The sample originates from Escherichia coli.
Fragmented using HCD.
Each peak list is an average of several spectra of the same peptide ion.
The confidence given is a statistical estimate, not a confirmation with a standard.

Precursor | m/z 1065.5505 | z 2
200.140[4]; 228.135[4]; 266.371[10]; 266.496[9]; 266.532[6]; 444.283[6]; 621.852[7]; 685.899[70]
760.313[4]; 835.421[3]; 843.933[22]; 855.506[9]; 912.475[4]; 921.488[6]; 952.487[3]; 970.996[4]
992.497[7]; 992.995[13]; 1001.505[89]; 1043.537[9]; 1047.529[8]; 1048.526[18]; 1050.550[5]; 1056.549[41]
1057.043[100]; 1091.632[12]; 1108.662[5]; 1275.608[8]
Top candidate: NLSESNDYVPRPASRPVTK
How sure: probable
PTMs: none; Calculated mass: 2129.0865 Da; Bonds covered: 6 of 18; Species: Escherichia coli; Order taken from the database: N1-L2, S3-D7, Y8-V9, P10-R11, P12-R15, P16-T18
Peak annotations:
200.14  a2
228.14  b2
444.28  y4
685.90  y12++
760.31  b7
855.51  y8
992.50  b18++
993.00  b18++ 13C
1056.55  precursor-H2O++
1057.04  precursor-NH3++
1091.63  y10-NH3
1108.66  y10
1275.61  b11